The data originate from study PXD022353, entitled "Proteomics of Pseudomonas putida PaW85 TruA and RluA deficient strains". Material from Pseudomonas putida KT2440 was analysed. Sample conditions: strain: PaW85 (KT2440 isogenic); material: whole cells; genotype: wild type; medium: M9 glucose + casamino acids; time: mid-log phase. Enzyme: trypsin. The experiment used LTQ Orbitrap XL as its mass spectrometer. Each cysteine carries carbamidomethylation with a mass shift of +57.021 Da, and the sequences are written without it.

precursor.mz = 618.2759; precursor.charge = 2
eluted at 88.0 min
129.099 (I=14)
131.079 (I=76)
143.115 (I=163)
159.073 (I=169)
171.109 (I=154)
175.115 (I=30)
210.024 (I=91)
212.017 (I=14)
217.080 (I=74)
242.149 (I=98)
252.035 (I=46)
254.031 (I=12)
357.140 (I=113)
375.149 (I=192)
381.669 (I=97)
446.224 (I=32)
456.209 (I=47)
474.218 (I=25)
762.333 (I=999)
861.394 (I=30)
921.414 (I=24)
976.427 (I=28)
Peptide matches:
1. SATDVPGCSWR (confidence 90%)
Modified residues: only the fixed ones; Molecular formula: C51H78N16O18S; Mass error: -2.3 ppm; Explained intensity: 65%; Bond coverage: 3 of 10; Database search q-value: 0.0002; Source protein: NAD-capped RNA hydrolase NudC (nudC, Q88FQ8); Protein's organism: Pseudomonas putida
Fragment annotation: {"y6": 762.333, "y6 2+": 381.669, "y7": 861.394, "y8": 976.427, "b4": 375.149, "b5": 474.218, "b4-H2O": 357.140, "b5-H2O": 456.209, "a5": 446.224, "int TD": 217.080}